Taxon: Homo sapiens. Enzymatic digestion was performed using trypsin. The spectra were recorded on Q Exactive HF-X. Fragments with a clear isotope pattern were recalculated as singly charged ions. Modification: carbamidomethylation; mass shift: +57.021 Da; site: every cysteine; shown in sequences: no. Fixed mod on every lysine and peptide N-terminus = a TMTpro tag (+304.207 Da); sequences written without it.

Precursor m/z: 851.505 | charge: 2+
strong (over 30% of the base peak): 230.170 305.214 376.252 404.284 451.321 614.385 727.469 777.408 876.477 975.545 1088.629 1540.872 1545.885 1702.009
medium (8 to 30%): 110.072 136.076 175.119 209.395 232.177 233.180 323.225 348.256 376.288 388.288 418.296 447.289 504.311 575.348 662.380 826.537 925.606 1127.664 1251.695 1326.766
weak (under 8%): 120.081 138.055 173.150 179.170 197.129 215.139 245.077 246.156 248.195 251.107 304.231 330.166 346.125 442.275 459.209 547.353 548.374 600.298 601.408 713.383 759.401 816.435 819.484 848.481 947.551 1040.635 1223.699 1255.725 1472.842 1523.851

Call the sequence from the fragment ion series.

Neutral precursor mass: 1700.995 Da, from m/z 851.505 at charge 2+.

With water plus a proton (19.018) as the starting point, the y ladder from the C-terminus reads:
y1 451.321: +432.303 = K(+304.21)
y2 614.385: +163.064 = Y
y3 727.469: +113.084 = L/I
y4 826.537: +99.068 = V
y5 925.606: +99.069 = V
y6 1040.635: +115.029 = D
y7 1127.664: +87.029 = S
y ion 1255.725: +128.061 = a gap consistent with Q, or A + G
y ion 1326.766: +71.041 = A
Step from the final y ion to the whole peptide (MH+): 375.24 = A with the terminal +304.21

b-ion ladder, read starting at the N-terminus, from a single proton (1.007):
b1 376.252: +375.245 = A with the terminal +304.21
b2 447.289: +71.037 = A
b3 504.311: +57.022 = G
b4 575.348: +71.037 = A
b5 662.380: +87.032 = S
b6 777.408: +115.028 = D
b7 876.477: +99.069 = V
b8 975.545: +99.068 = V
b9 1088.629: +113.084 = L/I
b10 1251.695: +163.066 = Y
The gap from the last b ion to the whole peptide (MH+, less water) is 432.30, which corresponds to K(+304.21)

Match = AAGASDVVLYK, mass (calc.) = 1700.996 Da. Note that the steps do not separate L from I.

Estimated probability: 99%
Ion assignments: 136.076 -> imm. Y; 305.214 -> intact tag; 348.256 -> a1; 376.252 -> b1; 447.289 -> b2; 451.321 -> y1; 504.311 -> b3; 547.353 -> a4; 575.348 -> b4; 614.385 -> y2; 662.380 -> b5; 727.469 -> y3; 759.401 -> b6-H2O; 777.408 -> b6; 826.537 -> y4; 848.481 -> a7; 876.477 -> b7; 925.606 -> y5; 947.551 -> a8; 975.545 -> b8; 1040.635 -> y6; 1088.629 -> b9; 1127.664 -> y7; 1223.699 -> a10; 1251.695 -> b10; 1255.725 -> y9; 1326.766 -> y10; 1702.009 -> p